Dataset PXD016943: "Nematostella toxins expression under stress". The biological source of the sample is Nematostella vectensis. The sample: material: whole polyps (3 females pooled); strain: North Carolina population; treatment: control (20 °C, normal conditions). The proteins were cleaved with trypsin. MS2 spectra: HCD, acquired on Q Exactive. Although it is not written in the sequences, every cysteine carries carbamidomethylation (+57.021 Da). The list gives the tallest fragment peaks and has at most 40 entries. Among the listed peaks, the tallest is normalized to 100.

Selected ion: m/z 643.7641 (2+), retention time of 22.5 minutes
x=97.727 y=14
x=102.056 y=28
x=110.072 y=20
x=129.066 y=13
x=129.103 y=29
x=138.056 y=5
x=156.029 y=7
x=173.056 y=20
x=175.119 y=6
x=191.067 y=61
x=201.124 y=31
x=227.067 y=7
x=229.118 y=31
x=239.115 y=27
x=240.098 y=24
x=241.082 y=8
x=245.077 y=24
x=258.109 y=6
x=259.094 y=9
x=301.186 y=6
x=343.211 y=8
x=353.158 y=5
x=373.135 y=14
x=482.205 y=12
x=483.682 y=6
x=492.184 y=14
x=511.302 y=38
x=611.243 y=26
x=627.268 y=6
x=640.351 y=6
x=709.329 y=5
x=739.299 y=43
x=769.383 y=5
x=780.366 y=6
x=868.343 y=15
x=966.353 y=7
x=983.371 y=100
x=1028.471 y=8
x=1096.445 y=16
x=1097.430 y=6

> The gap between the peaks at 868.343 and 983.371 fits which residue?
Observed 115.028, residue mass 115.027, matched to aspartate (D).

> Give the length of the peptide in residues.
It contains 11 residues.

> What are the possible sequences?
1. THNEEQEDIDG (secure, 99%)

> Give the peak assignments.
102.056 = immonium E, 110.072 = immonium H, 173.056 = y2-H2O, 191.067 = y2, 201.124 = int. DI-CO, 227.067 = int. ED-H2O, 229.118 = int. DI, 239.115 = b2, 240.098 = int. EQ-H2O, 241.082 = int. EE-H2O, 245.077 = int. ED, 258.109 = int. EQ, 259.094 = int. EE, 353.158 = b3, 373.135 = int. NEE, 482.205 = b4, 483.682 = b8-NH3^2, 492.184 = b8^2, 611.243 = b5, 739.299 = b6, 868.343 = b7, 966.353 = b8-NH3, 983.371 = b8, 1096.445 = b9